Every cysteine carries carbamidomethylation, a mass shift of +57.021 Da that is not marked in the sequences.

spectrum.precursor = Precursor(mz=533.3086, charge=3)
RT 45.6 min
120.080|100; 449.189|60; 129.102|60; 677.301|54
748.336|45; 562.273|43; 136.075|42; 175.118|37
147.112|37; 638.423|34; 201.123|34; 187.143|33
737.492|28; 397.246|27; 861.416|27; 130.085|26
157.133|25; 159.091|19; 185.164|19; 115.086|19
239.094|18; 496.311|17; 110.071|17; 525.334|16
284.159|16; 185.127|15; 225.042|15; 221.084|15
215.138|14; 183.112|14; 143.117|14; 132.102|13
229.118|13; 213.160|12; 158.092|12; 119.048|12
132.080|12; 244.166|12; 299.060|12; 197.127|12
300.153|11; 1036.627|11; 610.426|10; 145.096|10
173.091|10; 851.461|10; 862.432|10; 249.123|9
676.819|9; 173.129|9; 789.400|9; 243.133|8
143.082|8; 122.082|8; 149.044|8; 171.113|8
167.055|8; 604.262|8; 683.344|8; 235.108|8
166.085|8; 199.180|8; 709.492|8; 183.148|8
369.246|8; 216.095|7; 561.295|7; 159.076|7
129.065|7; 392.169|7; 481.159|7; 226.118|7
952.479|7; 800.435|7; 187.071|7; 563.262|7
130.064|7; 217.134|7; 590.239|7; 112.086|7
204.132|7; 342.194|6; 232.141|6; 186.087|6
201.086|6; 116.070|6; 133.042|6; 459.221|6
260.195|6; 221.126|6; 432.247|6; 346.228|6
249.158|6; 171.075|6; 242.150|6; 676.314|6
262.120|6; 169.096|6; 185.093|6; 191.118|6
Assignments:
112.086	imm R-17
133.042	imm C(cam)
158.092	y1-17
175.118	y1
232.141	y2
284.159	internal-PSV
300.153	internal-LAD
369.246	b7(2+)
392.169	y3
449.189	y4
496.311	internal-PSVLV
525.334	b5
562.273	y5
610.426	a6
638.423	b6
677.301	y6
709.492	a7
737.492	b7
748.336	y7
861.416	y8
1036.627	b10
Top hit: KIPSVLVLADLGCGR (prob. 0.99)
Modified residues: only the fixed ones
Molecular formula: C70H124N20O20S
Cleavages seen: 10 of 14

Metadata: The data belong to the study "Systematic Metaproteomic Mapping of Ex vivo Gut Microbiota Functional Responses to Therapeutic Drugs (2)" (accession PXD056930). The proteins had been digested by trypsin. Run on Orbitrap Exploris 480, fragmented with HCD.